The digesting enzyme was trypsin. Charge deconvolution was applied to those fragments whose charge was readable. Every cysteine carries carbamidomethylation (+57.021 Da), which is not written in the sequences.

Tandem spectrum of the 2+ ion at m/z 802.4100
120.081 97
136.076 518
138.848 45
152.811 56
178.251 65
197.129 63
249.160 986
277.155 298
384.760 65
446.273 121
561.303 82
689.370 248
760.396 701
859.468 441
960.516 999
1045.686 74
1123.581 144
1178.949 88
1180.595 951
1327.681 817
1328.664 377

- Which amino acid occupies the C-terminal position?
  Arginine (R).

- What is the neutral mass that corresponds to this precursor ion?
  Multiplying (m/z − 1.00728) by 2 gives a neutral mass of 1602.805 Da.

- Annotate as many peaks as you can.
  446.27,y4
561.30,y5 +D
689.37,y6 +Q
760.40,y7 +A
859.47,y8 +V
960.52,y9 +T
1123.58,y10 +Y
1180.60,y11 +G
1327.68,y12 +F
277.16,b2 +YI
249.16,a2
120.08,F immonium
136.08,Y immonium

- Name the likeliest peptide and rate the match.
  YIFGYTVAQDISAR
Posterior probability: 99%

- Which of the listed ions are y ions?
  y4, y5, y6, y7, y8, y9, y10, y11 and y12.

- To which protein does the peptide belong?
  Fumarylacetoacetate hydrolase domain-containing protein 2 isoform X2 (LOC113494914, A0A7E5VLT0, Trichoplusia ni), residues 190 to 203.

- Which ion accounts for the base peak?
  Peak m/z 960.516 -> y9: the last 9 residues (TVAQDISAR), charge 1+.